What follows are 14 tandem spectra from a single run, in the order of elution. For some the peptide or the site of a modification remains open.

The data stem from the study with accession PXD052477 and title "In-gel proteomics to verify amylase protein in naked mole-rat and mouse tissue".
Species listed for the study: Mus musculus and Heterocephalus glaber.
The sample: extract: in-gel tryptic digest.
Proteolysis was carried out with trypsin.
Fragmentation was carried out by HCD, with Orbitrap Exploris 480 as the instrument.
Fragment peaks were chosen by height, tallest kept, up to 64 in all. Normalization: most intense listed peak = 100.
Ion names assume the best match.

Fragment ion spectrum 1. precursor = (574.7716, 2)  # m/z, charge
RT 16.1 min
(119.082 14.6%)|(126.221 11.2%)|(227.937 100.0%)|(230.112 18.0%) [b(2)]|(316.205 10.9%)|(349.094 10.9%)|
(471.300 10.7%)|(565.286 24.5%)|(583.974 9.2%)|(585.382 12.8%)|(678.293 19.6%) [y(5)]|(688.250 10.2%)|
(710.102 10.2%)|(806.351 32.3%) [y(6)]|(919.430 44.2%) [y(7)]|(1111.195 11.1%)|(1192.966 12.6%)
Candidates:
* TQLQEAC[Propionamide]ER - 0.35
* other - 0.65

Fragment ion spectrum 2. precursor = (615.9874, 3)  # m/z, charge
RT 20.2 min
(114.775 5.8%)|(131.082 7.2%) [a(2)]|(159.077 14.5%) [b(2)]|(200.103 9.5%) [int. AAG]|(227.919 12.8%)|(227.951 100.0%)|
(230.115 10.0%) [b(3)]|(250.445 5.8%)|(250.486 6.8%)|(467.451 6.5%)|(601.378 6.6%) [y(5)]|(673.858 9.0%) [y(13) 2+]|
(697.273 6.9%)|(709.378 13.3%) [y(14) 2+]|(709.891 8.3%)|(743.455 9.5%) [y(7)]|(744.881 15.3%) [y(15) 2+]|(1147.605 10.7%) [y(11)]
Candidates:
* SAAQAAAQTN[Deamidated]STAAGKQLR - 0.75
* SAAQAAAQ[Deamidated]TNSTAAGKQLR - 0.10
* other - 0.15

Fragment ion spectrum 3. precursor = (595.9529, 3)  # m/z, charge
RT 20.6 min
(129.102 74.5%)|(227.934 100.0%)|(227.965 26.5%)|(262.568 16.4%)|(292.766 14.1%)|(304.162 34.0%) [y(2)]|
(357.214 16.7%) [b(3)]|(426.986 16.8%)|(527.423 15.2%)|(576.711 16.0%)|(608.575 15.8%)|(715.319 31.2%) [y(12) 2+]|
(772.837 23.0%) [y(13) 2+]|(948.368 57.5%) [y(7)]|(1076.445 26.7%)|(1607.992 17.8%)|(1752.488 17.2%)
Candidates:
* IKDPNAAKPDDW[Oxidation]DER - 0.35
* other - 0.65

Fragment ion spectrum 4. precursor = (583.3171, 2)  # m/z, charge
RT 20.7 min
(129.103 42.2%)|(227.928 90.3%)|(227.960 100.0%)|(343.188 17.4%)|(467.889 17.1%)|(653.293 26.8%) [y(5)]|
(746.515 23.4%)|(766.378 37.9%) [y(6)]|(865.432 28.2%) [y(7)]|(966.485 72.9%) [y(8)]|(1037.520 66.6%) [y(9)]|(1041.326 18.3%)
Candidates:
* KATVLYQ[Deamidated]GER - 0.90
Modifications: deamidation on Q7 | Bonds covered: 5 of 9 | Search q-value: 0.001

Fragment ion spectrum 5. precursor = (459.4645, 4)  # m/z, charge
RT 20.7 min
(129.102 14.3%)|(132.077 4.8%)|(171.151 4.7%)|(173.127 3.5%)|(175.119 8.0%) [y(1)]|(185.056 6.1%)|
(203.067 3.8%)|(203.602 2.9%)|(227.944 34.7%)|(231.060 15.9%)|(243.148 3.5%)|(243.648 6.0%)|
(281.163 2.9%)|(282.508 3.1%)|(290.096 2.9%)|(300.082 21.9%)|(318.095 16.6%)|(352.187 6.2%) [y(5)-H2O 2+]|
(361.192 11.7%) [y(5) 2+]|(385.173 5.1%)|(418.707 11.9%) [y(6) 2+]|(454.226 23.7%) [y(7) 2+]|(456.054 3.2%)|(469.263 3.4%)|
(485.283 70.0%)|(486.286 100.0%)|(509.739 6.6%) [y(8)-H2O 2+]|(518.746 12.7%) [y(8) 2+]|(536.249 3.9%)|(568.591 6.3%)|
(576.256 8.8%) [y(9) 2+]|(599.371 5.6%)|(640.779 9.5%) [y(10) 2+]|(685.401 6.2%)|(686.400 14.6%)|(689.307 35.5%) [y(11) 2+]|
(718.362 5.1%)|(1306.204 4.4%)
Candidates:
* NQSKPEDEADEW[Trp->Kynurenin]ARR - 0.85
* other - 0.15
Modifications: oxidation to kynurenine on W12 | Bonds covered: 8 of 14 | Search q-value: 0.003

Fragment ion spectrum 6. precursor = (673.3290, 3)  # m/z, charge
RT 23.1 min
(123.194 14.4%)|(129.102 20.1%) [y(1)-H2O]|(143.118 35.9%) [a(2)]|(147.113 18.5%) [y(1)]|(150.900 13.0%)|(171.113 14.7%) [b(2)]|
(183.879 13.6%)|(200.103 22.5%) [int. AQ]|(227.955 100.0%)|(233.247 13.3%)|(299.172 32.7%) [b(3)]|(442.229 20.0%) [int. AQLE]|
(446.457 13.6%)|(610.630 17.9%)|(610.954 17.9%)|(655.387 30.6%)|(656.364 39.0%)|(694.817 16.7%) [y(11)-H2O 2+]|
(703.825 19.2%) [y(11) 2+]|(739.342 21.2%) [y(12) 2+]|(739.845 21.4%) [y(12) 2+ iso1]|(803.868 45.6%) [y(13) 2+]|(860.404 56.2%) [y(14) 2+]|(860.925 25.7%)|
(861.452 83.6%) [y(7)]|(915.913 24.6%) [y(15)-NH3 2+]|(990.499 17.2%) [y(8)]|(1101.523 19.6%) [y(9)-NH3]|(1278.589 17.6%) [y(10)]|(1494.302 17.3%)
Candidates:
* VAQLEAQC[Carbamidomethyl]QEPC[Carbamidomethyl]KD[Methyl]TVK - 0.45
* VAQLEAQC[Carbamidomethyl]QEPC[Carbamidomethyl]K[Methyl]DTVK - 0.40
* other - 0.15

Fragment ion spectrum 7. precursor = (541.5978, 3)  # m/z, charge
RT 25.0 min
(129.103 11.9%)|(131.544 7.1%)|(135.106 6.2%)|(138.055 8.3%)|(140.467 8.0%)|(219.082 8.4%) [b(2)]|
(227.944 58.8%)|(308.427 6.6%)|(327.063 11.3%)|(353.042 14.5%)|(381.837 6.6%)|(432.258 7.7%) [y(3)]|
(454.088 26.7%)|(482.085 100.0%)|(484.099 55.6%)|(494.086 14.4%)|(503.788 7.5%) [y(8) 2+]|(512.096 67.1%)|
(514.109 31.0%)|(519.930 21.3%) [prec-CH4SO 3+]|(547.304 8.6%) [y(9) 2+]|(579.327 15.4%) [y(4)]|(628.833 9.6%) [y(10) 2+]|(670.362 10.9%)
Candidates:
* SMM[Oxidation]YSGELKFEKR with an M+1 precursor - 0.85
* SM[Oxidation]MYSGELKFEKR with an M+1 precursor - 0.05
Modifications: oxidation on M3 | Bonds covered: 6 of 12 | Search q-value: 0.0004

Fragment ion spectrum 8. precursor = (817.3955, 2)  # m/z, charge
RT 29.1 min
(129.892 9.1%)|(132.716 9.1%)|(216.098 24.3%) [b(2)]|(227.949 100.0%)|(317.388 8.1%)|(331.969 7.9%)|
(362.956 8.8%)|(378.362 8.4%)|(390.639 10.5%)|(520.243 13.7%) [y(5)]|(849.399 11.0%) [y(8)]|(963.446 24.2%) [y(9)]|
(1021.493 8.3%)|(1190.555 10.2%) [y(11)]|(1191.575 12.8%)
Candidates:
* SQVENINLTN[Deamidated]GNSSR - 0.85
* other - 0.15
Modifications: deamidation on N10 | Bonds covered: 5 of 14 | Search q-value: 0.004

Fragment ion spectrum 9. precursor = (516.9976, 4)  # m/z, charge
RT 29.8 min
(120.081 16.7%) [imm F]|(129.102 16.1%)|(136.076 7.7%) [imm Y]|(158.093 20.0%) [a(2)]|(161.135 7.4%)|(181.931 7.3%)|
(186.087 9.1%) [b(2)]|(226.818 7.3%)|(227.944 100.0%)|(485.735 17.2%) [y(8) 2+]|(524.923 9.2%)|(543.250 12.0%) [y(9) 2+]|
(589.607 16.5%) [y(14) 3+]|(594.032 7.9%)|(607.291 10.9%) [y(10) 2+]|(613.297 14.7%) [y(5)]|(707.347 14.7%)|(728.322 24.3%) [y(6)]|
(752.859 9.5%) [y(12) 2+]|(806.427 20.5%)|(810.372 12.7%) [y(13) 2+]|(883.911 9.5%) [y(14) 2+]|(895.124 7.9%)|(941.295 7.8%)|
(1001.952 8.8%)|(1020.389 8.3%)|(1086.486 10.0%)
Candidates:
* NALFDYQKN[Deamidated]NKDSSTYR - 0.85
* NALFDYQKNN[Deamidated]KDSSTYR - 0.15
Modifications: deamidation on N9 | Bonds covered: 9 of 16 | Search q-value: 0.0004

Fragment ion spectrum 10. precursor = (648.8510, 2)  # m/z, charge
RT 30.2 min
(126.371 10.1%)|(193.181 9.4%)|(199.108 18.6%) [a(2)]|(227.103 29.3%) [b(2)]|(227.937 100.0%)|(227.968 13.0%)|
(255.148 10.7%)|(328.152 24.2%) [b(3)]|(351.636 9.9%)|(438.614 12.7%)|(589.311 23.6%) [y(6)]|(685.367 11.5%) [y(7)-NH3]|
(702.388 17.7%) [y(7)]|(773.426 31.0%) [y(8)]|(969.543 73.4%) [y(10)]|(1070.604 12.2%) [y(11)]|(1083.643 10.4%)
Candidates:
* PETPVALGSAAQR - 0.90
Modifications: none | Bonds covered: 5 of 12 | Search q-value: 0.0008 | Protein's organism: Heterocephalus glaber

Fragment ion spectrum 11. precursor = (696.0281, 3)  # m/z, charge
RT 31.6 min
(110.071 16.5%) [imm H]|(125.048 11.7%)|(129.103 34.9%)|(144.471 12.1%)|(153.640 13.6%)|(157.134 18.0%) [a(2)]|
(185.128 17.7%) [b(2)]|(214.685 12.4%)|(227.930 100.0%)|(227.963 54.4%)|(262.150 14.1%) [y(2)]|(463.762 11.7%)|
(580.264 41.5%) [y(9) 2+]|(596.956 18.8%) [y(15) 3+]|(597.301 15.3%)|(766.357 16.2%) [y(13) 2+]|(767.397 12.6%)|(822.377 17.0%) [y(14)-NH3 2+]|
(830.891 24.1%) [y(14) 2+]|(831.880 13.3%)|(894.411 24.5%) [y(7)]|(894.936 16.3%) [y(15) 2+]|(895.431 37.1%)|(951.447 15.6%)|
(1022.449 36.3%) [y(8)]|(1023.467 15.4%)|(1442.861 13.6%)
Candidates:
* ALLKEASTIHQC[Carbamidomethyl]VE[Methyl]TESR - 0.20
* ALLKEASTIHQC[Carbamidomethyl]VETE[Methyl]SR - 0.20
* other - 0.60

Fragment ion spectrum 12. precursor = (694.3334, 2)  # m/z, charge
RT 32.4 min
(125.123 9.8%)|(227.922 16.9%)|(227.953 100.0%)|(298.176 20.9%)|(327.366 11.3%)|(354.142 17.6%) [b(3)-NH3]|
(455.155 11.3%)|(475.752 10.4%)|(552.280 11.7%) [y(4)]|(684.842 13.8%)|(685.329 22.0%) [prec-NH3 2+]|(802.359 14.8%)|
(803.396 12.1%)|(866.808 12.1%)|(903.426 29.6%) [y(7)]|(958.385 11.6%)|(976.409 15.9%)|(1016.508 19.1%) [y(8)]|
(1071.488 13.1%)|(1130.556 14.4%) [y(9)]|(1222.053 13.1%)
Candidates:
* QQNLTSYDYVR with an M+1 precursor - 0.55
* Q[Deamidated]QNLTSYDYVR - 0.20
* QQ[Deamidated]NLTSYDYVR - 0.10

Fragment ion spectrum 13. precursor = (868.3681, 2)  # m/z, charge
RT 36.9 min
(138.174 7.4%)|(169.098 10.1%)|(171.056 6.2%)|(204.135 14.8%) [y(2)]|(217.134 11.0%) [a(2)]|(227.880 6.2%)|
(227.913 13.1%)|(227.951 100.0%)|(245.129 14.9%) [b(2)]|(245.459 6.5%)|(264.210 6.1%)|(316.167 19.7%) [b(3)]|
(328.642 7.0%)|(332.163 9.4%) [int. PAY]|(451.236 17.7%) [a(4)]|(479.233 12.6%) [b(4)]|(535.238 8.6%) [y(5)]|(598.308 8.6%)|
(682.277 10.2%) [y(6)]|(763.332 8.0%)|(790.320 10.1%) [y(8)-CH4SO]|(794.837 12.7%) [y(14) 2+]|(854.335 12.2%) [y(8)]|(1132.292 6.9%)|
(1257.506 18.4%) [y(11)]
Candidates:
* FPAYFQQGDM[Oxidation]ESN[Deamidated]GK - 0.98
Modifications: oxidation on M10 and deamidation on N13 | Bonds covered: 8 of 14 | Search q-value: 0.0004

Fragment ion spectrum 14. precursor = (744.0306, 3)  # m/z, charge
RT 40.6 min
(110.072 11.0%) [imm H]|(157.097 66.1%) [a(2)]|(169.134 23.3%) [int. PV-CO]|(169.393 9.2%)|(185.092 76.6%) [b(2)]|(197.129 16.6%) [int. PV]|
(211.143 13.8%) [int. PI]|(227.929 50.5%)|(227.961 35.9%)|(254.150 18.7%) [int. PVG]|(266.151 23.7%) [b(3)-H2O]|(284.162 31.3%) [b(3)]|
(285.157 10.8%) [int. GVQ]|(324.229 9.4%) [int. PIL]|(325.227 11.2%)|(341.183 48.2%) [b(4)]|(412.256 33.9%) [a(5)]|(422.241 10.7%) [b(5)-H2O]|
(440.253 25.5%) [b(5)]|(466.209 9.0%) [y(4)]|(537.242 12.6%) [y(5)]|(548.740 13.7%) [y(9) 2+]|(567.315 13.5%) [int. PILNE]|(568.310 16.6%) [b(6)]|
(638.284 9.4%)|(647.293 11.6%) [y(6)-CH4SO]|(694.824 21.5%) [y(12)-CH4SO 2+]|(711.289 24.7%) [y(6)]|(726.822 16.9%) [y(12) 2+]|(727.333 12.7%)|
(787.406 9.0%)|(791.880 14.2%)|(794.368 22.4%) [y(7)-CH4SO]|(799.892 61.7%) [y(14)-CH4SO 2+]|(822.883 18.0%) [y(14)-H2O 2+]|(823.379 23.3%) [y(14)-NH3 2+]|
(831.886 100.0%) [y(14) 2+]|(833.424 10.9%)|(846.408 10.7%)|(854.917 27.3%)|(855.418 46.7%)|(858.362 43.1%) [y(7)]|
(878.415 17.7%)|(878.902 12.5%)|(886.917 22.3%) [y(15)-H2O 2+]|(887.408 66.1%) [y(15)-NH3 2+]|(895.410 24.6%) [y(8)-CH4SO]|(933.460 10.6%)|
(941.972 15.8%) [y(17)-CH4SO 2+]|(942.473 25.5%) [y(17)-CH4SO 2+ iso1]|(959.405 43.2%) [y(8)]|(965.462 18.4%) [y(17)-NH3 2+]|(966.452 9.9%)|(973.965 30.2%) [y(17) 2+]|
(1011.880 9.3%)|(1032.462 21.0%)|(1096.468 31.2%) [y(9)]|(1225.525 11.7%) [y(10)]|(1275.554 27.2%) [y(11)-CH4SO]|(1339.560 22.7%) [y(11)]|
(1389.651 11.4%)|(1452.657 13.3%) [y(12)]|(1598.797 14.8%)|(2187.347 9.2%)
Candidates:
* SPVGVQPILNEHTFC[Propionamide]AGM[Oxidation]SR - 0.90
Modifications: propionamide on C15 and oxidation on M18 | Bonds covered: 14 of 19 | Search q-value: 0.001